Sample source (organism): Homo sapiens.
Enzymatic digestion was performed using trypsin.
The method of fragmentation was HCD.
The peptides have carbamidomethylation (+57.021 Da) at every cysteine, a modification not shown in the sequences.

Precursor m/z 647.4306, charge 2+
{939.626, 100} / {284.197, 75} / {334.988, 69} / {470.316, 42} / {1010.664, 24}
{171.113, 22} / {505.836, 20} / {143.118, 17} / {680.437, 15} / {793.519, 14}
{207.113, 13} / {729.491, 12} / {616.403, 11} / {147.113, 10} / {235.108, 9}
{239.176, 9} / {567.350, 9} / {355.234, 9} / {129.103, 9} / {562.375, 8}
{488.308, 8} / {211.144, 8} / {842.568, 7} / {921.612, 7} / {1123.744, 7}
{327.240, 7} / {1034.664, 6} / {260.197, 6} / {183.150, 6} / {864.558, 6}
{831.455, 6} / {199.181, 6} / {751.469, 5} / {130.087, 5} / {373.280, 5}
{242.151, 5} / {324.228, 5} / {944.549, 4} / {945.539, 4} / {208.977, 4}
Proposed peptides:
* GLLAPLLKDILK (99%)
PTMs: none; Chemical formula: C62H112N14O15; Mass error: +2.7 ppm; Share of listed intensity explained: 75%; Cleavages seen: 10 of 11; Protein's organism: Homo sapiens; Precursor neutral mass: 1292.847 Da; Order not fixed by the main ion series: G1-L2
Assigned peaks: y8 939.63, b3 284.20, y8^2 470.32, y9 1010.66, b2 171.11, y9^2 505.84, a2 143.12, int PLLKDI 680.44, y6 729.49, y5 616.40, y1 147.11, int PLLKD 567.35, b4 355.23, y1-H2O 129.10, y10^2 562.38, y4 488.31, int PL 211.14, y7 842.57, y8-H2O 921.61, y10 1123.74, a4 327.24, b10 1034.66, y2 260.20, int PL-CO 183.15, y1-NH3 130.09, y3 373.28, int PLL 324.23